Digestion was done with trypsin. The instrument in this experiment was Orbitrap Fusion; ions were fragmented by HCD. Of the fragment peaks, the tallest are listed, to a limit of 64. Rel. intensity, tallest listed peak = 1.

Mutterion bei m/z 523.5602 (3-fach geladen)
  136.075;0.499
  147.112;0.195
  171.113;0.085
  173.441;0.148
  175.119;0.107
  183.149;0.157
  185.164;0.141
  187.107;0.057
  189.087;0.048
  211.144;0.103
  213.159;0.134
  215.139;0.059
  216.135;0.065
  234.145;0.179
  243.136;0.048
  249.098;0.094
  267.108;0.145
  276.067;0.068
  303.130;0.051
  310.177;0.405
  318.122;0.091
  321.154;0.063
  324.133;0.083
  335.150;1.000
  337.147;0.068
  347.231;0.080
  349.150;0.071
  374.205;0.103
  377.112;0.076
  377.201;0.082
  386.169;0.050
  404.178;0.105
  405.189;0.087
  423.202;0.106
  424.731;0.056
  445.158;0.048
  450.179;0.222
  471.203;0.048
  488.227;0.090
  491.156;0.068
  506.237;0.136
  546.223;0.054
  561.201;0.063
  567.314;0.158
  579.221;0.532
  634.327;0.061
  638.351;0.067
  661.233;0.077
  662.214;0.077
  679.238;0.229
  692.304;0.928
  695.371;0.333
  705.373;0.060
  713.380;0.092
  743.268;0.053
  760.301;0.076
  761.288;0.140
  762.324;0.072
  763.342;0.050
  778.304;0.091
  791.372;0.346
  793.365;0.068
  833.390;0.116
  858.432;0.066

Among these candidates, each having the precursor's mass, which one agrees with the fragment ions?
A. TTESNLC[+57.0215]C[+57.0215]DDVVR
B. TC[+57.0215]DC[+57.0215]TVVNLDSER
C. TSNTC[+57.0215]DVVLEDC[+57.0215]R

Best fit: C
Series b and y, matched ions: 2 for A, 2 for B and 11 for C.

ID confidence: 99%
Matched peaks:
- 175.119: y_1
- 335.150: y_2
- 450.179: y_3
- 579.221: y_4
- 692.304: y_5
- 791.372: y_6
- 189.087: b_2
- 303.130: b_3
- 404.178: b_4
- 679.238: b_6
- 778.304: b_7
- 318.122: y_2-NH3
- 386.169: b_4-H2O
- 662.214: b_6-NH3
- 185.164: int(VL-CO)
- 213.159: int(VL)
- 215.139: int(LE-CO)
- 243.136: int(LE)
- 276.067: int(C[+57.0215]D)
- 377.112: int(TC[+57.0215]D)
- 491.156: int(NTC[+57.0215]D)